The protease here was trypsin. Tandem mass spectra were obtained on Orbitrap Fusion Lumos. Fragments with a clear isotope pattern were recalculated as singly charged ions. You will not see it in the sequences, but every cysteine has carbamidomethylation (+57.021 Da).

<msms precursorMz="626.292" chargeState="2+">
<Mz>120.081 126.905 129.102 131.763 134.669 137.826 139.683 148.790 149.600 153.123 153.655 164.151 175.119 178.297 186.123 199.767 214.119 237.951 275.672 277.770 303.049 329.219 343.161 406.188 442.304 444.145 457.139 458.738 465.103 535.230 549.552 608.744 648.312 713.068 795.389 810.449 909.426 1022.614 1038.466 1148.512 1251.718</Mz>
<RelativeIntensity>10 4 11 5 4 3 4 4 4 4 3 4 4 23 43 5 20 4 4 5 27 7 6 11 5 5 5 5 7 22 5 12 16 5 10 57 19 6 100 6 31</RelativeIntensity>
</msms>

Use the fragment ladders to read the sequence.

The precursor ion at m/z 626.292 carries charge 2+, so its neutral mass is 1250.569 Da.

y series | from C-terminus | start H2O + H+ (19.018):
y1 175.119: +156.101 = R
y3 406.188: +231.069 = a gap (could be A + C(+57.02), in either order)
y4 535.230: +129.042 = E
y5 648.312: +113.082 = L/I
y6 795.389: +147.077 = F
y7 909.426: +114.037 = N
y8 1038.466: +129.040 = E
How far from the last y ion to MH+? 213.11 = a gap (could be G + R, or N + V, in either order)

Starting from a proton (1.007), the b series reads from the N-terminus:
b2 214.119: +213.112 = a gap (could be G + R, or N + V, in either order)
b3 343.161: +129.042 = E

These steps get as far as [213.112 Da]ENFLE[231.069 Da]R, leaving the gaps open. L is written for L/I.

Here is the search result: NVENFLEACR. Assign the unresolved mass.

213.112 = NV (calculated 213.111)
231.069 = AC[+57.0215] (calculated 231.068)
The peptide's calculated mass is 1250.571 Da.

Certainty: near certain, 99%
Fragment ions: 175.119 (y1) | 406.188 (y3) | 535.230 (y4) | 648.312 (y5) | 795.389 (y6) | 909.426 (y7) | 1038.466 (y8) | 214.119 (b2) | 343.161 (b3) | 186.123 (a2) | 120.081 (Imm-F)